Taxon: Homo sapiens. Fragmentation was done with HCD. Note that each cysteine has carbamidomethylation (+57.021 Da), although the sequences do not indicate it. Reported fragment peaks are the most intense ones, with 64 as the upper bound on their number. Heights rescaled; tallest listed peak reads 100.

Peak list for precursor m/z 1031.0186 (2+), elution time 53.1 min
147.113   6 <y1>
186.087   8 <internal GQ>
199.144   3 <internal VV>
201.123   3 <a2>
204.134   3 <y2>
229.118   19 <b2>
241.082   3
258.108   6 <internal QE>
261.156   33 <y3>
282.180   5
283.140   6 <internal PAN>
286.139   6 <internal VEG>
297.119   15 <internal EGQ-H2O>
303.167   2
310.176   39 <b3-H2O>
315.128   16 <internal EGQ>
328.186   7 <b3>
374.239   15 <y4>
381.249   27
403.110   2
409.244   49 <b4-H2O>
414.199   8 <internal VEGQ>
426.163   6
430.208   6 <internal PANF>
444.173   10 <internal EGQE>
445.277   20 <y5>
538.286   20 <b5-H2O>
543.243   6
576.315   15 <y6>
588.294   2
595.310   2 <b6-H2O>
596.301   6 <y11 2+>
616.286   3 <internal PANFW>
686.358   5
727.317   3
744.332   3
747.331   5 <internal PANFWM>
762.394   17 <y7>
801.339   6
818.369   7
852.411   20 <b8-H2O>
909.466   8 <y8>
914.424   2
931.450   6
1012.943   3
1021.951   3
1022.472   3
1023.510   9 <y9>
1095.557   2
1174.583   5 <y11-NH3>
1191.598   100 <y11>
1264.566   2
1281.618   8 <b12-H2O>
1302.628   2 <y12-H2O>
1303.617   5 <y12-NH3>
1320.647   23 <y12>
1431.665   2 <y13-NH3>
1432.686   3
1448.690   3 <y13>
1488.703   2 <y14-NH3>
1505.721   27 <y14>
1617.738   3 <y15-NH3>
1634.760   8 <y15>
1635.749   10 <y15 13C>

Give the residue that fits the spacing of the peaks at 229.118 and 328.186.
The interval measures 99.068 and matches valine (V), residue mass 99.068.

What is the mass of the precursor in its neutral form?
Computed: 2060.023 Da. Method: (m/z − 1.00728) × 2.

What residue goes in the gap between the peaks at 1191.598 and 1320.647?
The residue matching the gap of 129.049 is glutamate (E), residue mass 129.043.

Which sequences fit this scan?
Q(+0.98)VVVEGQEPANFWMALGGK
P(correct): 0.85
Alternative assignments: none of these 0.15